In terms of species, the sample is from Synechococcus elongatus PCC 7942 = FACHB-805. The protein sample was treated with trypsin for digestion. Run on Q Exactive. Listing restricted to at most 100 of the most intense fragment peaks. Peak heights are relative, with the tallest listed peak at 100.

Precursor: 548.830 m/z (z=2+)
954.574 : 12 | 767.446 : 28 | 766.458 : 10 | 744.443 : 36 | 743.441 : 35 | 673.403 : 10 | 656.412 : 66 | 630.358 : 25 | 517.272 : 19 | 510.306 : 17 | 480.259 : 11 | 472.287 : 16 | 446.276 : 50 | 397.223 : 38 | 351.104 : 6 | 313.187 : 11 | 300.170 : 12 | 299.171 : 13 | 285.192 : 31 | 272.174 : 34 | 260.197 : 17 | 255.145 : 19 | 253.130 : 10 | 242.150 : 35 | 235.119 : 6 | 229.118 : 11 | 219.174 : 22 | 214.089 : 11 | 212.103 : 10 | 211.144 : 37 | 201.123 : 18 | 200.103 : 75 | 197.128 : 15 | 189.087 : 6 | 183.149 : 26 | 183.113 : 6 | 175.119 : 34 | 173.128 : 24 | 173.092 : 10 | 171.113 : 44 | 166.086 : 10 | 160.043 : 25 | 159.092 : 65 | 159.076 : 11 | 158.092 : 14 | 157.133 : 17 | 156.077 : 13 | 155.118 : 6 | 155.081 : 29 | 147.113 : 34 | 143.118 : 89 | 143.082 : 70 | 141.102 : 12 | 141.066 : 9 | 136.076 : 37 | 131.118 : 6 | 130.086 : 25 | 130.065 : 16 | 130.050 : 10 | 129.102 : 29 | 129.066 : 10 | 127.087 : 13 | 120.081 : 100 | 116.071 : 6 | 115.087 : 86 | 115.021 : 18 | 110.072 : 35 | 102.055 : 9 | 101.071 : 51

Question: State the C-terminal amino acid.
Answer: Residue: lysine (K).

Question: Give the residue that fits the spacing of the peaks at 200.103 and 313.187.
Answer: The residue matching the gap of 113.084 is leucine or isoleucine (L/I), residue mass 113.084.

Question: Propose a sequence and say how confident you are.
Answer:
  AAGLQPIWLK, 99%

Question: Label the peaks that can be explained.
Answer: 101.071 imm. Q | 115.087 a2 | 129.102 y1-H2O | 130.086 y1-NH3 | 143.082 b2 | 147.113 y1 | 159.092 imm. W | 200.103 b3 | 242.150 int AGL | 260.197 y2 | 285.192 a4 | 299.171 int GLQ | 313.187 b4 | 397.223 int PIW | 446.276 y3 | 510.306 int PIWL | 656.412 y5 | 767.446 y6-NH3 | 954.574 y8

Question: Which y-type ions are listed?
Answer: y1, y2, y3, y5 and y8.